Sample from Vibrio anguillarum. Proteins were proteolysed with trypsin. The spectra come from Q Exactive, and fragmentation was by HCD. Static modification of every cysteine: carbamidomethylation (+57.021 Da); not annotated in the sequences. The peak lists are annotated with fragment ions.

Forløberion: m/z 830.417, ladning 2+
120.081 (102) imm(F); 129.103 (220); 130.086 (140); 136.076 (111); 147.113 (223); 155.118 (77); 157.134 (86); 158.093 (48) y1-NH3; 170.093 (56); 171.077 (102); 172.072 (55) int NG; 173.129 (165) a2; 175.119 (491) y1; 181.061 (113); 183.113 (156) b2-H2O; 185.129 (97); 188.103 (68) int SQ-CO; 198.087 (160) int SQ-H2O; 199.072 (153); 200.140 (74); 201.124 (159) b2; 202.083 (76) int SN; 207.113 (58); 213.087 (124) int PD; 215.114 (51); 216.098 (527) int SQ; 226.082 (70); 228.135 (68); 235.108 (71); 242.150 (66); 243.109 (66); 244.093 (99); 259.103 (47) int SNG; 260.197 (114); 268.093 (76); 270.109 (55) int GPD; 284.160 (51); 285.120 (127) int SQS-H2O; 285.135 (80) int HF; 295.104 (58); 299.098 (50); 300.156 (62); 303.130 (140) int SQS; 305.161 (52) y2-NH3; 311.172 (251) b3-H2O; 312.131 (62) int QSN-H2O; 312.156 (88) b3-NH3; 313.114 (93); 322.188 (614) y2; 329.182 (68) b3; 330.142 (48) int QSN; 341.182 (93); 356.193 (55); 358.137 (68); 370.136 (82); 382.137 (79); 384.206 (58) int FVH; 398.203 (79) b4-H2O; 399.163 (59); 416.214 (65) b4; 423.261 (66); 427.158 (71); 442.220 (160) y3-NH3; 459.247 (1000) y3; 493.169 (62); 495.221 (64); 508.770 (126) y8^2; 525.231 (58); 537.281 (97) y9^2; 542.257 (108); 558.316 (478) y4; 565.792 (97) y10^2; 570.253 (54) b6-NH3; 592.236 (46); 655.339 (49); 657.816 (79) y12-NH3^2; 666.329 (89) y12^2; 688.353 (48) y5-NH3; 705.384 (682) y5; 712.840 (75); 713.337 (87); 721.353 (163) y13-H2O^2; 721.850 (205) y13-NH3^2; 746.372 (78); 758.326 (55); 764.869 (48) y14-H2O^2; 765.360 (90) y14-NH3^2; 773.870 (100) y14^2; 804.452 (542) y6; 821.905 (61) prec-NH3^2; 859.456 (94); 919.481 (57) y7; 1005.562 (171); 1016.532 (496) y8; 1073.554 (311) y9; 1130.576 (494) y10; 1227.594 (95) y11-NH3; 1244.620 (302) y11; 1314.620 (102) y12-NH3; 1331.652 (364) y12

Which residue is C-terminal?
R, arginine.

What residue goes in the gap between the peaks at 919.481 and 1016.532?
For a gap of 97.051, the match is proline (P), with residue mass 97.053.

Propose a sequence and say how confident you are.
1) ISQSNGGPDVFVHFR, probability 99%